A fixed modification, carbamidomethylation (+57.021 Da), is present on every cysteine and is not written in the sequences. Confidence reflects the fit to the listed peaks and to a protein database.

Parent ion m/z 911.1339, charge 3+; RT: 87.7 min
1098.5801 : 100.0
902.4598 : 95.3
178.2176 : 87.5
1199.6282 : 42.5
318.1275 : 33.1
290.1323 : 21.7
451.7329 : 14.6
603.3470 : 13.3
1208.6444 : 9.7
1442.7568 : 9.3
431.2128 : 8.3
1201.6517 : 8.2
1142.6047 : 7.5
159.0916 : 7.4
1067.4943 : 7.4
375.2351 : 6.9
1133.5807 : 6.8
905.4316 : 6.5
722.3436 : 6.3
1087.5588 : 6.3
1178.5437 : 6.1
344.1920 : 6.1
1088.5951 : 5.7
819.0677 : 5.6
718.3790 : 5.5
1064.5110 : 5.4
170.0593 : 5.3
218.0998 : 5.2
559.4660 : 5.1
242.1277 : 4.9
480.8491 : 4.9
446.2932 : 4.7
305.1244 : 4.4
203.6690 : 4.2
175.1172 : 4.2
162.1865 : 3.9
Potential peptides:
- WMIQYNNLNLK[GG]TPVPSDIDISR (90%)
Modifications: a diglycine remnant of ubiquitin on K11 | Elemental formula: C121H191N33O37S | Calculated mass: 2730.3799 Da | Precursor error: -0.0 ppm | Explained intensity: 62% | Bonds covered: 9 of 21 | Protein: C-1-tetrahydrofolate synthase, cytoplasmic (MTHFD1, P11586) | Taxon: Homo sapiens
Assigned peaks: 175.12 y1 +R, 375.24 y3 +IS, 603.35 y5 +ID, 718.38 y6 +D, 902.46 y8 +PS, 451.73 y8²⁺, 1098.58 y10 +PV, 1199.63 y11 +T, 318.13 b2 +WM, 431.21 b3 +I, 290.13 a2, 344.19 K[GG]T internal, 159.09 W immonium

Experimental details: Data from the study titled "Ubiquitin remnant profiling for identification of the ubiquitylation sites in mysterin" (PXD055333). Taxonomy: Homo sapiens. The sample: strain: HEK293T; material: cells; genotype: mysterin wild type overexpression; extract: K-ε-GG ubiquitin remnant peptide enrichment. Proteolytic enzyme: trypsin. Fragment spectra were generated by HCD and measured on Orbitrap Fusion Lumos.